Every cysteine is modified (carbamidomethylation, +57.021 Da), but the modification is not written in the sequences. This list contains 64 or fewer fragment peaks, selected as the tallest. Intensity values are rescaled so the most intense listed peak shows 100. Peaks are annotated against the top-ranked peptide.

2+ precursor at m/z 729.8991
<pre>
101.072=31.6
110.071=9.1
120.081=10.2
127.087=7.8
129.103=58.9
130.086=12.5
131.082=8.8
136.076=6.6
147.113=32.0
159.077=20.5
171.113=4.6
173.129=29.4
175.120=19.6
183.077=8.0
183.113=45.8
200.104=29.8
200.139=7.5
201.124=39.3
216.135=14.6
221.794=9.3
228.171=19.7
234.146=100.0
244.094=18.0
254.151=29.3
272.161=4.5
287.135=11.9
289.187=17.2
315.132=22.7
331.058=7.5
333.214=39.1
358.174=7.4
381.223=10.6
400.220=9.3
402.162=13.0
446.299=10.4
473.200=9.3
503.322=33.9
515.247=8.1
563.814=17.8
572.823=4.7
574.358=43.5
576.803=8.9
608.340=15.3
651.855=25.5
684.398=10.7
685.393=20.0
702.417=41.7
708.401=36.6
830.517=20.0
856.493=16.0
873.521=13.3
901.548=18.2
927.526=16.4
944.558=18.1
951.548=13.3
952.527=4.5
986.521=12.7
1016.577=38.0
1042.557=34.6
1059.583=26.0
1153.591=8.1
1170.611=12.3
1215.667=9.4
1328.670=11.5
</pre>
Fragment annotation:
* 101.072 = imm. Q
* 129.103 = y1-H2O
* 130.086 = y1-NH3
* 131.082 = SA-CO internal
* 147.113 = y1
* 159.077 = SA internal
* 171.113 = GL internal
* 173.129 = a2
* 183.113 = b2-H2O
* 200.104 = AQ internal
* 201.124 = b2
* 216.135 = y2-H2O
* 234.146 = y2
* 244.094 = QD internal
* 254.151 = b3-H2O
* 272.161 = b3
* 287.135 = SAQ internal
* 315.132 = AQD internal
* 333.214 = y3
* 358.174 = DAK(carb) internal
* 400.220 = b4
* 402.162 = SAQD internal
* 446.299 = y4
* 503.322 = y5
* 515.247 = b5
* 574.358 = y6
* 685.393 = y7-NH3
* 702.417 = y7
* 856.493 = y8-NH3
* 873.521 = y8
* 927.526 = y9-NH3
* 944.558 = y9
* 1042.557 = y10-NH3
* 1059.583 = y10
* 1170.611 = y11-NH3
Proposed sequence: ISAQDAK(carb)QAGLVSK (confidence 99%)
PTMs: carbamylation on K7 | Chemical formula: C61H107N19O22 | Calculated mass: 1457.7838 Da | Share of listed intensity explained: 69% | Protein's organism: Homo sapiens | Measured neutral mass: 1457.784 Da

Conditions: Source organism: Homo sapiens. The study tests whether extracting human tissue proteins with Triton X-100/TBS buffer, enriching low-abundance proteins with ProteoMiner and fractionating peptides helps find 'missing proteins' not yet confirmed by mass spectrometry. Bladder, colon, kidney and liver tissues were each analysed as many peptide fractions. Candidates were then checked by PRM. The sample: material: liver tissue; method: LC-MS/MS, Q Exactive HF. Peptides were generated by digestion with trypsin. Peptide fragmentation: HCD.